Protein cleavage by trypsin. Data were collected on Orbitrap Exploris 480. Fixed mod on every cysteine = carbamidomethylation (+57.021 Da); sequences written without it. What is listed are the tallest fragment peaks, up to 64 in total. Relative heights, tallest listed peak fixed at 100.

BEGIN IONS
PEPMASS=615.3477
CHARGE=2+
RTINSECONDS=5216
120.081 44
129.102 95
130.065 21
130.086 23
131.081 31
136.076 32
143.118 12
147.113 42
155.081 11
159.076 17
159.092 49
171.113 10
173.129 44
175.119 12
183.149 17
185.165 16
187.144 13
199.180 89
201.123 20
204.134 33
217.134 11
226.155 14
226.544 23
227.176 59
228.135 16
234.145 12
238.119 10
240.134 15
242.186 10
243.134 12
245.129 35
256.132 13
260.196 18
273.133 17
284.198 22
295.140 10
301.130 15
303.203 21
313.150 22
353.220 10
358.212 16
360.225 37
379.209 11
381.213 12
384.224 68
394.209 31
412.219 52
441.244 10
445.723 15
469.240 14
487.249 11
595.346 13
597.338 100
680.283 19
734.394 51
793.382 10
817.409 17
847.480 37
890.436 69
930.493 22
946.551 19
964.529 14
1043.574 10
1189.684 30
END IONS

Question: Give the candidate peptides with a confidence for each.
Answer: LIIPIADDFGR
Chance of being right: 0.99

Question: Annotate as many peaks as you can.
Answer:
* 120.08 = immonium F
* 175.12 = y1
* 199.18 = a2
* 227.18 = b2
* 379.21 = y3
* 445.72 = y8++
* 793.38 = y7
* 890.44 = y8
Probable co-eluting peptide: LGIVIGAGNLFR (2+), giving b2 171.11, b3 284.20, y7 734.39, y8 847.48, y9 946.55